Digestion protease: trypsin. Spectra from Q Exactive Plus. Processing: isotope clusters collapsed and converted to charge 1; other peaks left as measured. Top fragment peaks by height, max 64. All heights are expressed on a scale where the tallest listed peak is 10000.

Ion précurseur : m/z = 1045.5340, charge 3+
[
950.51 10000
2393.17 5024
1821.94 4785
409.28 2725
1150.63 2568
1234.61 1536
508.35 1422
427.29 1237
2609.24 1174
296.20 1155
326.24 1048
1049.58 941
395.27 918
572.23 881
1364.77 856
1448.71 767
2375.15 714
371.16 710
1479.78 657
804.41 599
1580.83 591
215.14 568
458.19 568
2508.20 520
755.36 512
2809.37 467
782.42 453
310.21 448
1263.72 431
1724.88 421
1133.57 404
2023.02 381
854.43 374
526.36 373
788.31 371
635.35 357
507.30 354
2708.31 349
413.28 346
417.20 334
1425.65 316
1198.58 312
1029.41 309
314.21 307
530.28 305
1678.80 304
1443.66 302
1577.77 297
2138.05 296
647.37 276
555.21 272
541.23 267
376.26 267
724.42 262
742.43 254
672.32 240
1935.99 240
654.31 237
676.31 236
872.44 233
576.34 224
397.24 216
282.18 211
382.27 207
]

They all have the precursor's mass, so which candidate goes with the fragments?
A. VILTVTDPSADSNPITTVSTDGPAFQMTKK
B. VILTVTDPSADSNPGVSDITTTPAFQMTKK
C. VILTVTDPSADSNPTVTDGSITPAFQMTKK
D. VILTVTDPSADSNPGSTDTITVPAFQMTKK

VILTVTDPSADSNPGSTDTITVPAFQMTKK (D). Matching the b and y ions to the spectrum gives 19 for A, 19 for B, 19 for C and 25 for D.

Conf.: 99%
Fragment ions: 215.14 [LT internal], 296.20 [LTV-18 internal], 314.21 [LTV internal], 326.24 [b3], 371.16 [DPSA internal], 376.26 [y3], 409.28 [b4-18], 417.20 [TVTD internal], 427.29 [b4], 458.19 [PSADS internal], 507.30 [y4], 508.35 [b5-18], 526.36 [b5], 572.23 [PSADSN internal], 635.35 [y5], 676.31 [PAFQMT internal], 724.42 [b7-18], 742.43 [b7], 782.42 [y6], 950.51 [y8], 1049.58 [y9], 1150.63 [y10], 1263.72 [y11], 1364.77 [y12], 1479.78 [y13], 1580.83 [y14], 1724.88 [y16], 1821.94 [y17], 1935.99 [y18], 2023.02 [y19], 2138.05 [y20], 2375.15 [y23-18], 2393.17 [y23], 2508.20 [y24], 2609.24 [y25], 2708.31 [y26], 2809.37 [y27]